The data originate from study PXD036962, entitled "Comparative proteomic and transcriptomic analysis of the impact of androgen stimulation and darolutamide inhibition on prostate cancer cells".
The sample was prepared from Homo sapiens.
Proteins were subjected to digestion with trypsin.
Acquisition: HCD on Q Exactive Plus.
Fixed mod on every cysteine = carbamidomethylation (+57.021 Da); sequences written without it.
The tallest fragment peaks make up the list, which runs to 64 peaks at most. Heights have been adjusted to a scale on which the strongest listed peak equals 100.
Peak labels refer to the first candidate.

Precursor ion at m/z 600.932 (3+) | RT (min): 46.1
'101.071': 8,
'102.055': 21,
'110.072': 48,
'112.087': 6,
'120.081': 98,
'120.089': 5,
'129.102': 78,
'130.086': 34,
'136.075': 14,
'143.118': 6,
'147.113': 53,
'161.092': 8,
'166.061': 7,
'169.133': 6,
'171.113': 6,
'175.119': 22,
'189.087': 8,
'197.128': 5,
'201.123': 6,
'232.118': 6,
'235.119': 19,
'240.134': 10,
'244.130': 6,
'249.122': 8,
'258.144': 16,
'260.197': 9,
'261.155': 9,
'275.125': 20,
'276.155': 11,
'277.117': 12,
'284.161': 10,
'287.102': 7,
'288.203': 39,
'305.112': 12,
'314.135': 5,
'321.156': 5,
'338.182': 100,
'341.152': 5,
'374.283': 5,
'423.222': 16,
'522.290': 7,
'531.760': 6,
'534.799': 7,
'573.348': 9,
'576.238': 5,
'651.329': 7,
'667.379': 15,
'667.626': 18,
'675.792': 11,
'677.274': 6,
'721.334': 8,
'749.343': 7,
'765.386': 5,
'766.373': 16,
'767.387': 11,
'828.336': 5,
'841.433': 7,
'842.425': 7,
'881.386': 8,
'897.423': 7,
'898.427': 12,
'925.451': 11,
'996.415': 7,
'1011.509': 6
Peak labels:
- 147.113: y1 +K
- 276.155: y2 +E
- 423.222: y3 +F
- 522.290: y4 +V
- 651.329: y5 +E
- 881.386: y7 +DD
- 996.415: y8 +D
- 305.112: b2 +(fo)-EF
- 677.274: b5 +EKD
- 129.102: y1-H2O
- 130.086: y1-NH3
- 258.144: y2-H2O
- 287.102: b2-H2O
- 277.117: a2
- 102.055: immonium E
- 120.081: immonium F
Best candidate: (fo)-EFEKDKDDDEVFEK
ID confidence: fairly high
Alternative assignments: n/a
Modified residues: formylation on the N-terminus
Calculated mass: 1799.7738 Da
Intensity explained: 40%
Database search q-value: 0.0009
Source protein: Eukaryotic translation initiation factor 4 gamma 1 (EIF4G1, Q04637)
Location: 850-863
Measured neutral mass: 1799.774 Da
Order not fixed by the main ion series: E1-F2, E3-D5